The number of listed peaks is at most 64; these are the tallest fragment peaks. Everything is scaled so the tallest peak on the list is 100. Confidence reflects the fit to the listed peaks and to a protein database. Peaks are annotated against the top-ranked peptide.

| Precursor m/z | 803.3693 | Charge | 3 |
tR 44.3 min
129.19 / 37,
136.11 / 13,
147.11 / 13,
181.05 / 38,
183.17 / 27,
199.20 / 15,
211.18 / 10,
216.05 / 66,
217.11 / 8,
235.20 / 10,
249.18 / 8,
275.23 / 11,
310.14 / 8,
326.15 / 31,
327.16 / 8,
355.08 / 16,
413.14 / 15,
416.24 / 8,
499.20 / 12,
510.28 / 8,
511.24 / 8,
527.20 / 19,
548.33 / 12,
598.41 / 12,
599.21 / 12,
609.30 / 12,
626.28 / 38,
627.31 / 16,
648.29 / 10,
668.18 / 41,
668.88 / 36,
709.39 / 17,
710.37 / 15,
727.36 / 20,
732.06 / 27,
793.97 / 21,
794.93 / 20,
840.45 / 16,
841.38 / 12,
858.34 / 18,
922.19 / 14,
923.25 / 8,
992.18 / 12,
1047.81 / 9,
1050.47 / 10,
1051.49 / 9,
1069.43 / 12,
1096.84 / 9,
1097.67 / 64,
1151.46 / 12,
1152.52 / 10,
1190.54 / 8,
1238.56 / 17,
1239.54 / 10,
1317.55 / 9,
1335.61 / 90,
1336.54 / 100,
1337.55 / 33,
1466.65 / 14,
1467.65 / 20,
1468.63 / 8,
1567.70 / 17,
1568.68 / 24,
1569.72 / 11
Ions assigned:
| m/z | ion |
|---|---|
| 147.11 | y1 |
| 275.23 | y2 |
| 548.33 | y4 |
| 1050.47 | y8 |
| 1151.46 | y9 |
| 1238.56 | y10 |
| 1335.61 | y11 |
| 668.18 | y11 2+ |
| 1466.65 | y12 |
| 1567.70 | y13 |
| 992.18 | y17 2+ |
| 1096.84 | y19 2+ |
| 732.06 | y19 3+ |
| 216.05 | b2 |
| 129.19 | y1-H2O |
| 1152.52 | y9 isotope |
| 1239.54 | y10 isotope |
Sequences that fit:
- SQPLDSNVTMPSTEDEESWKK	very strong
Mods: none
Elemental formula: C101H158N26O40S
Calculated monoisotopic mass: 2407.0849 Da
Error: +0.5 ppm
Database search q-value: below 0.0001
Precursor neutral mass: 2407.086 Da
Order not shown by the fragments: S1-Q2, P3-L4, D5-V8, E14-E17, S18-W19

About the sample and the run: Sample species: Xenopus laevis. Sample details: material: egg extract; extract: biotinylated H3.3 N-terminal tail peptide pull-down, streptavidin beads. Protease used: trypsin. Which instrument and fragmentation? Orbitrap Fusion and HCD. Fragments were measured at unit resolution, so match them within 0.5 m/z.